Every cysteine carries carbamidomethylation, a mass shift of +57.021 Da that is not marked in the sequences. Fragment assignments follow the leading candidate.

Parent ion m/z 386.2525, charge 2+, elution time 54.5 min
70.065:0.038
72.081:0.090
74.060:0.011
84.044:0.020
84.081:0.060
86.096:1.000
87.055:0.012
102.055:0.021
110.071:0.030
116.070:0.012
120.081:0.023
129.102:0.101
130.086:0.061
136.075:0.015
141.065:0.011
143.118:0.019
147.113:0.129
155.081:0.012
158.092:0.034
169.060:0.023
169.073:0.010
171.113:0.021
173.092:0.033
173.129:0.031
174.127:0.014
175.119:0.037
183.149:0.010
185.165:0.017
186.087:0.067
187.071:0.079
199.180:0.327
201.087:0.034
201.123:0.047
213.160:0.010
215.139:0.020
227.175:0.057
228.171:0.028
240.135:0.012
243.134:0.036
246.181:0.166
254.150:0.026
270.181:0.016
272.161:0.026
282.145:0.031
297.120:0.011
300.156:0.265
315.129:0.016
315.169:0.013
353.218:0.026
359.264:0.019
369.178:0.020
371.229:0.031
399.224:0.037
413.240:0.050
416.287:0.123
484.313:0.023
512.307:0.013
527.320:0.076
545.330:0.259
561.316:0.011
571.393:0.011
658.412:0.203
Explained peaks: 72.081 [imm(V)], 84.044 [imm(E-H2O)], 84.081 [imm(K-NH3)], 86.096 [imm(L/I)], 102.055 [imm(E)], 129.102 [y1-H2O], 130.086 [y1-NH3], 143.118 [int(GL-CO)], 147.113 [y1], 169.060 [int(EG-H2O)], 171.113 [int(GL)], 185.165 [int(LV-CO)], 187.071 [int(EG)], 199.180 [a2], 213.160 [int(LV)], 215.139 [int(LE-CO)], 227.175 [b2], 228.171 [y2-H2O], 243.134 [int(LE)], 246.181 [y2], 270.181 [int(GLV)], 282.145 [int(LEG-H2O)], 300.156 [int(LEG)], 359.264 [y3], 399.224 [int(EGLV)], 413.240 [b4], 416.287 [y4], 527.320 [y5-H2O], 545.330 [y5], 658.412 [y6]
Candidate sequences:
  LLEGLVK (99%)
Elemental formula: C36H66N8O10 | Calculated mass: 770.4902 Da | Precursor error: +0.3 ppm | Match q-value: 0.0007 | Organism: Toxoplasma gondii | Neutral mass: 770.490 Da

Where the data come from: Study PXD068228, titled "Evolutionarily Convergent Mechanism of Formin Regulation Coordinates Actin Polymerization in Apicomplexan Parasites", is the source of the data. The sample derives from Toxoplasma gondii ME49. Recorded for this sample: strain: ME49; extract: in-gel tryptic digest. The proteins were cleaved with trypsin. Acquired on Orbitrap Eclipse.